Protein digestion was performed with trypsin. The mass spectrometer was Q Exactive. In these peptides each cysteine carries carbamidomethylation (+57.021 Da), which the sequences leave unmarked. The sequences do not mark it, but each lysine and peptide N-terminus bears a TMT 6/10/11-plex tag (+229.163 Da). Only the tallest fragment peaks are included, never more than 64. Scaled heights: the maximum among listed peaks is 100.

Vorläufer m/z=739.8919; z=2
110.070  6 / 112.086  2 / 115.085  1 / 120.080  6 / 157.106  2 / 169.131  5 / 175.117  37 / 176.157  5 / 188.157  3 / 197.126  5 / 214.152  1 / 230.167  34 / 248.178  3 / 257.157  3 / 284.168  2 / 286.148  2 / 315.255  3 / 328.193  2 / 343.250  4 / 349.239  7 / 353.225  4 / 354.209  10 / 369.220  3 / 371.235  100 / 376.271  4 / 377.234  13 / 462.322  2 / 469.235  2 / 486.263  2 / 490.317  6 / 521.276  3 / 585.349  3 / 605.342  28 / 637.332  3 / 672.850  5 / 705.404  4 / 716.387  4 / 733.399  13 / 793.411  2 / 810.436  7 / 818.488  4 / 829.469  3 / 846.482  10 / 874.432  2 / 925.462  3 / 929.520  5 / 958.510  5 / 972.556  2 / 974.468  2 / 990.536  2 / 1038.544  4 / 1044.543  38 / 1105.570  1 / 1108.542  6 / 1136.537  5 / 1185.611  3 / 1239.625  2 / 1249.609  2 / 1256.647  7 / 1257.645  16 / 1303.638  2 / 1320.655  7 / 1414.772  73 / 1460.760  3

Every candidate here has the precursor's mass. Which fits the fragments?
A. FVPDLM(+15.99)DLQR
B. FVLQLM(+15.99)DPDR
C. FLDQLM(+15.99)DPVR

C, i.e. FLDQLM(+15.99)DPVR. Counting the matched b and y ions gives 2 for A, 2 for B and 10 for C.

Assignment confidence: 99%
Matched peaks:
  371.235 y3
  1044.543 b7-CH4SO
  175.117 y1
  230.167 tag ion
  605.342 b3
  733.399 b4
  377.234 b1
  354.209 y3-NH3
  846.482 b5
  810.436 y7-CH4SO
  349.239 a1
  490.317 b2
  120.080 F immonium
  1108.542 b7
  169.131 int PV-CO
  197.126 int PV
  929.520 b6-CH4SO
  818.488 a5
  1038.544 y9-CH4SO
  353.225 y3-H2O
  705.404 a4
  925.462 y8-CH4SO
  257.157 y2-NH3
  112.086 R-NH3 immonium
  462.322 a2
  874.432 y7
  486.263 y4
  469.235 y4-NH3
  157.106 y1-H2O